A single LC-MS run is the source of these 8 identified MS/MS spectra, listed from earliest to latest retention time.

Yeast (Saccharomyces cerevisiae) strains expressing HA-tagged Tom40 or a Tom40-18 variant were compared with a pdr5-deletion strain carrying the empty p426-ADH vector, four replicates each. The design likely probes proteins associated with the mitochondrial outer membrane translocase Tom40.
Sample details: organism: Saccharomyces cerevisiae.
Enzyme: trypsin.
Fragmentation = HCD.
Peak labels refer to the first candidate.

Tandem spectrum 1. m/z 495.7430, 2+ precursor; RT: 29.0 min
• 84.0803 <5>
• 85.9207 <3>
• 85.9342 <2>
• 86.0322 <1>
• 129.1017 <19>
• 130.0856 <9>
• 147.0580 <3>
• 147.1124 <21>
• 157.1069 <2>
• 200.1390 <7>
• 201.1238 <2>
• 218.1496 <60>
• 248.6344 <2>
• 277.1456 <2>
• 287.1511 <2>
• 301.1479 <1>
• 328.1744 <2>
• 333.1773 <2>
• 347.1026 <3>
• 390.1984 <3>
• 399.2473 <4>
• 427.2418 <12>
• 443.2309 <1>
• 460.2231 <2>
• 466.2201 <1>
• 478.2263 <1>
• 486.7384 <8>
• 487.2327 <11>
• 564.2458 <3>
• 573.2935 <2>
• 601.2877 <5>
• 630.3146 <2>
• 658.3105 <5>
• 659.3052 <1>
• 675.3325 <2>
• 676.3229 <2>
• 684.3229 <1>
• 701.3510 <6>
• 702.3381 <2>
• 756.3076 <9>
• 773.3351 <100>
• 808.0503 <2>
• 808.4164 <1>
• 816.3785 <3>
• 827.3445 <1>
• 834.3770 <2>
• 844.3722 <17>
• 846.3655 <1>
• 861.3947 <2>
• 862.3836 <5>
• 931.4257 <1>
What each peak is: {"y1": 147.1124, "y2": 218.1496, "y3": 333.1773, "y4": 390.1984, "y5": 564.2458, "y8": 834.3770, "b3": 328.1744, "b4": 427.2418, "b5": 601.2877, "b5(2+)": 301.1479, "b6": 658.3105, "b7": 773.3351, "b8": 844.3722, "y1-H2O": 129.1017, "y1-NH3": 130.0856, "y2-H2O": 200.1390, "y2-NH3": 201.1238, "b7-NH3": 756.3076, "b8-NH3": 827.3445, "a4": 399.2473, "a5": 573.2935, "a6": 630.3146, "a8": 816.3785, "parent-H2O(2+)": 486.7384, "parent-NH3(2+)": 487.2327, "int C[+71.0371]GD": 347.1026, "imm(K-NH3)": 84.0803}
Proposed peptide: RGNVC[+71.0371]GDAK
Confidence in the match: probable, 90%

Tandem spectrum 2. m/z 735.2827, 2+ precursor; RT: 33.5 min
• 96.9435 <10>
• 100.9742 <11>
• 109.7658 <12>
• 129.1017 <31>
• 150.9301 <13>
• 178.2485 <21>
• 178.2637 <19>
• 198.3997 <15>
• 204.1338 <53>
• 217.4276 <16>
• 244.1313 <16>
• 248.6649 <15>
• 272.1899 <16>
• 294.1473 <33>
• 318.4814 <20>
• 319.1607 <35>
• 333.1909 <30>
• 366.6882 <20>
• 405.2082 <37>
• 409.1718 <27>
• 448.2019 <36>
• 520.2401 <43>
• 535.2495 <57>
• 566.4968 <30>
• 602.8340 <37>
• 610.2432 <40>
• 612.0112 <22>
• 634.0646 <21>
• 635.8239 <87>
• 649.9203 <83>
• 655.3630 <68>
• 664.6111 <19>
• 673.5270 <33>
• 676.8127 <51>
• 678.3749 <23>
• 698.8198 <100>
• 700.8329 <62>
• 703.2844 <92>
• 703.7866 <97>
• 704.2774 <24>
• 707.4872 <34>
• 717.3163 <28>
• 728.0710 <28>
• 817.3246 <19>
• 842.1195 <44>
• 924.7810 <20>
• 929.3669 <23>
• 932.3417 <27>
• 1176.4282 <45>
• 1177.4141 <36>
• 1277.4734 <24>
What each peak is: {"y2": 294.1473, "y3": 409.1718, "b2": 244.1313, "b7": 817.3246, "b8": 932.3417, "b10": 1176.4282, "y1-H2O": 129.1017, "y11-CH4SO": 1277.4734, "parent-CH4SO(2+)": 703.2844, "parent-CH4SO(2+) isotope": 703.7866}
Proposed peptide: KDEDEEADEDM(ox)K
Confidence in the match: probable, 90%

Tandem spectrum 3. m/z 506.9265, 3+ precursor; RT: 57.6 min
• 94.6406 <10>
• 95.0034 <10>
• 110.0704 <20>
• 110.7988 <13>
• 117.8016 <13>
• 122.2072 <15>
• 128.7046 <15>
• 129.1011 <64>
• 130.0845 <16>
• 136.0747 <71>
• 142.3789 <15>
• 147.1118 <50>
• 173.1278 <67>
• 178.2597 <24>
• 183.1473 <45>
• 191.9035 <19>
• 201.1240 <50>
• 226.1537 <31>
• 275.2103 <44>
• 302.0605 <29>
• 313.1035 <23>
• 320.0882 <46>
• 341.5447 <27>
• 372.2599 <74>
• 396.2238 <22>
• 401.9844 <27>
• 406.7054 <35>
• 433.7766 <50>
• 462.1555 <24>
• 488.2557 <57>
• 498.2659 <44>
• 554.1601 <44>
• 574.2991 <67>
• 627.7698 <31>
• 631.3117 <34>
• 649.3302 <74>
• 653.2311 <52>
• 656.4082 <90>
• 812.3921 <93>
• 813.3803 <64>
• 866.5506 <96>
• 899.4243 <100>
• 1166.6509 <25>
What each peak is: {"y1": 147.1118, "y2": 275.2103, "y3": 372.2599, "y6": 656.4082, "y8": 866.5506, "y8(2+)": 433.7766, "b5": 554.1601, "b6": 653.2311, "y1-H2O": 129.1011, "y1-NH3": 130.0845, "int PIAN": 396.2238}
Proposed peptide: SM(ox)DGM(ox)VPIANVPKK
Confidence in the match: probable, 90%

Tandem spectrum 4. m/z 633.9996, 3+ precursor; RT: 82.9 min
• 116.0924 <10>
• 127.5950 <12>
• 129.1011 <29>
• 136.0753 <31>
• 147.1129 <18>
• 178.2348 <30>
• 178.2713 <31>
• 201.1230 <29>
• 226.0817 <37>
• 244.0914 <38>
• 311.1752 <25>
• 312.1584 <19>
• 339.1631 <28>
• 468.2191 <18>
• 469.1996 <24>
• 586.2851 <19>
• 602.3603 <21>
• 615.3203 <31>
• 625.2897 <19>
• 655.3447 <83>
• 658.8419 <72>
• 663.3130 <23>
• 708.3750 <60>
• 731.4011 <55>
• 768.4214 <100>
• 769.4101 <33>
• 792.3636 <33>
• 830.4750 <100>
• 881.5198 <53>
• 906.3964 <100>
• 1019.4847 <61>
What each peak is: {"y1": 147.1129, "y5": 663.3130, "y6": 792.3636, "y7": 906.3964, "y8": 1019.4847, "b6": 655.3447, "b7": 768.4214, "b8": 881.5198, "y1-H2O": 129.1011, "a2": 201.1230, "int NE-H2O": 226.0817, "int NE": 244.0914}
Proposed peptide: DLKPSNILINENC[+71.0371]DLK
Confidence in the match: probable, 90%

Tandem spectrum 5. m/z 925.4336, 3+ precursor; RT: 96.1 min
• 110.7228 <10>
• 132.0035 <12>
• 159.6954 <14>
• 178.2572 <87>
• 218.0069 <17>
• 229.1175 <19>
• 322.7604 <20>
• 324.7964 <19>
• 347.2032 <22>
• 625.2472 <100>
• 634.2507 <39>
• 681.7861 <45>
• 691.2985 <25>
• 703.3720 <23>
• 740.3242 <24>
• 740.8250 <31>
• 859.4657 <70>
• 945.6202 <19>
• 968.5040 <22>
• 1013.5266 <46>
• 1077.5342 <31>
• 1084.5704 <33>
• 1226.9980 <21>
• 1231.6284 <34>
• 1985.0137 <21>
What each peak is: {"y3": 347.2032, "y6": 703.3720, "y8": 859.4657, "y10": 1077.5342, "b11(2+)": 634.2507, "b13(2+)": 740.3242, "y11-CH4SO": 1084.5704, "b11-H2O(2+)": 625.2472, "b12-H2O(2+)": 681.7861, "b13(2+) isotope": 740.8250}
Proposed peptide: DVHDGHEENFSIVFAAM(ox)GVNLETAR
Confidence in the match: probable, 90%

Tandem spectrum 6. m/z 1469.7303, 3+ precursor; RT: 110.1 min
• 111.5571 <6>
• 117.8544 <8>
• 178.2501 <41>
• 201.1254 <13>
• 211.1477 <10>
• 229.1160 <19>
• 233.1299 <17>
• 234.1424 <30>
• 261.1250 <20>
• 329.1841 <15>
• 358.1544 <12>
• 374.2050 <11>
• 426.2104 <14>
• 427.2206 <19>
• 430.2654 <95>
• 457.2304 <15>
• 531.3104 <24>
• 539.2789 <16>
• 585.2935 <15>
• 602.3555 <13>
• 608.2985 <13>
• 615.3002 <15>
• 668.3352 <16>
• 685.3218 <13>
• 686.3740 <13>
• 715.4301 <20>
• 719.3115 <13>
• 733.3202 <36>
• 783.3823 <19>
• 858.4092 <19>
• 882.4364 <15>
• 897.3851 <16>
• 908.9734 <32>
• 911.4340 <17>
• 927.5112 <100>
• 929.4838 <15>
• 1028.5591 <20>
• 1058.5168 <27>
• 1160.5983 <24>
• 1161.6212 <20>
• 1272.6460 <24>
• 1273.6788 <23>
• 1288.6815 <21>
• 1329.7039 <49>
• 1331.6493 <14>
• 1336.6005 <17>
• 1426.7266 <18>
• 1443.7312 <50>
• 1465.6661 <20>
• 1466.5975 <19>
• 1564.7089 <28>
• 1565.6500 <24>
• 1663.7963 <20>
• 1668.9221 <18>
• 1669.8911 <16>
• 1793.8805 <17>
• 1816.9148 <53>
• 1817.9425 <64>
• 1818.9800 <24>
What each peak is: {"y2": 234.1424, "y4": 430.2654, "y5": 531.3104, "y6": 602.3555, "y7": 715.4301, "y9": 927.5112, "y10": 1028.5591, "y13": 1329.7039, "y14": 1443.7312, "y17": 1816.9148, "y17(2+)": 908.9734, "b2": 229.1160, "b6": 615.3002, "b8": 858.4092, "b10": 1058.5168, "b12": 1336.6005, "b13(2+)": 733.3202, "b14": 1564.7089, "b15": 1663.7963, "y14-NH3": 1426.7266, "b9-H2O": 911.4340, "a2": 201.1254, "int PY-CO": 233.1299, "int PY": 261.1250, "int PYI": 374.2050, "int TPDL": 427.2206, "int EVVE": 457.2304}
Proposed peptide: DLLSADKDAEYDEVVEIDLNTLEPYINGPFTPDLATPVSK
Confidence in the match: probable, 90%

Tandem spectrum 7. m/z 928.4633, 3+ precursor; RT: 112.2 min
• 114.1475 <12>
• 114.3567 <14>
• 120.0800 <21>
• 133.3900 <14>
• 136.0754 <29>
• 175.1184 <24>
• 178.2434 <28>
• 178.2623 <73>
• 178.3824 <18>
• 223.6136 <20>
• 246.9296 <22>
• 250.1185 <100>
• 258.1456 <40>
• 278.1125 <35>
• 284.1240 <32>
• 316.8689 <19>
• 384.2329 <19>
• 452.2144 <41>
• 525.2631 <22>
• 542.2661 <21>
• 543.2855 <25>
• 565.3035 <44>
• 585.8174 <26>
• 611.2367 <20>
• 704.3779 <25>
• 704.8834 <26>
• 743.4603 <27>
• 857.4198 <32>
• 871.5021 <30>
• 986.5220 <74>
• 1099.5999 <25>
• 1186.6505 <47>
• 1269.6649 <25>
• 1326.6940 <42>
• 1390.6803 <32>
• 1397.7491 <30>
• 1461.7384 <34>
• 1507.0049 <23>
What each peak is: {"y1": 175.1184, "y7": 871.5021, "y8": 986.5220, "y9": 1099.5999, "y10": 1186.6505, "y12": 1390.6803, "y13": 1461.7384, "b2": 278.1125, "y12-CH4SO": 1326.6940, "a2": 250.1185, "int SVA": 258.1456, "int PDA": 284.1240, "int PDAPA": 452.2144, "imm(F)": 120.0800, "imm(Y)": 136.0754}
Proposed peptide: NYPDAPAIFFSVAGM(ox)SIDENLNLLR
Confidence in the match: probable, 90%

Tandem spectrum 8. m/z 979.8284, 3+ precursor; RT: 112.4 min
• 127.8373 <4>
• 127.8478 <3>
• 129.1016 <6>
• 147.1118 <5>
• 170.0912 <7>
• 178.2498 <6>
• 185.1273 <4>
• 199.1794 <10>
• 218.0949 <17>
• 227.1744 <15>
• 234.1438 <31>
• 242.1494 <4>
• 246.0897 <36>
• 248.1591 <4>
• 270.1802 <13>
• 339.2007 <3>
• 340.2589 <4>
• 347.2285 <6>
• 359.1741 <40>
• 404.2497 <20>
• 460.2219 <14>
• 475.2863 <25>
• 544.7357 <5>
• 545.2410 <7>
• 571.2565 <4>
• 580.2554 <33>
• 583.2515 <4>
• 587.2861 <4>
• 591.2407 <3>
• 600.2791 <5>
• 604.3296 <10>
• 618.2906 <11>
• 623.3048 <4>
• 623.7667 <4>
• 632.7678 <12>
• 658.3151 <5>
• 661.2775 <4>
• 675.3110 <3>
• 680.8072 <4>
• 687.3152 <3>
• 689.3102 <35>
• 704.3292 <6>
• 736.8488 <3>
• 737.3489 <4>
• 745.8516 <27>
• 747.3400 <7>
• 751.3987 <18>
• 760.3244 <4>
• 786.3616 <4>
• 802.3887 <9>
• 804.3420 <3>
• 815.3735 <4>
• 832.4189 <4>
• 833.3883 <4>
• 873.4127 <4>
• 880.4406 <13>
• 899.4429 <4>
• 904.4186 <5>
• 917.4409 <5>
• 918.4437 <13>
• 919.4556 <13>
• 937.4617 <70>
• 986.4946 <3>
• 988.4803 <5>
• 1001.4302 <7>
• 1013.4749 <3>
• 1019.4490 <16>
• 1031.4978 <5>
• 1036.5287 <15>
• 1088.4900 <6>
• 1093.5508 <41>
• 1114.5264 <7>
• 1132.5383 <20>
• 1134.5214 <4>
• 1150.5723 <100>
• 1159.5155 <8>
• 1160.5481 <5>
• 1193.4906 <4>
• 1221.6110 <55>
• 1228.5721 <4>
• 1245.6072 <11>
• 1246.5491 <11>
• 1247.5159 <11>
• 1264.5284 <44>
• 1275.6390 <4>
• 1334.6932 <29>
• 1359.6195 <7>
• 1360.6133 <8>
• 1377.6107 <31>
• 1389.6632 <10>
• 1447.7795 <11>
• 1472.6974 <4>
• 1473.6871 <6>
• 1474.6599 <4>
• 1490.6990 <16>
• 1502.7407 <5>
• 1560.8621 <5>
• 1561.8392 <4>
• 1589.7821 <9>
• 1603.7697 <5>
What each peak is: {"y1": 147.1118, "y2": 234.1438, "y3": 347.2285, "y4": 404.2497, "y5": 475.2863, "y6": 604.3296, "y7": 751.3987, "y8": 880.4406, "y9": 937.4617, "y10": 1036.5287, "y11": 1093.5508, "y12": 1150.5723, "y13": 1221.6110, "y14": 1334.6932, "y15": 1447.7795, "y16": 1560.8621, "b2": 246.0897, "b3": 359.1741, "b4": 460.2219, "b6": 618.2906, "b8": 833.3883, "b9": 904.4186, "b10": 1019.4490, "b11": 1193.4906, "b12": 1264.5284, "b13": 1377.6107, "b14": 1490.6990, "b15": 1603.7697, "y1-H2O": 129.1016, "y9-H2O": 919.4556, "b6-H2O": 600.2791, "b7-H2O": 687.3152, "b8-H2O": 815.3735, "b10-H2O": 1001.4302, "b14-H2O": 1472.6974, "a2": 218.0949, "int AI": 185.1273, "int IL-CO": 199.1794, "int IL": 227.1744, "int IAG": 242.1494, "int ILI": 340.2589}
Proposed peptide: NMITGTSQADC[+71.0371]AILIIAGGVGEFEAGISK
Confidence in the match: probable, 90%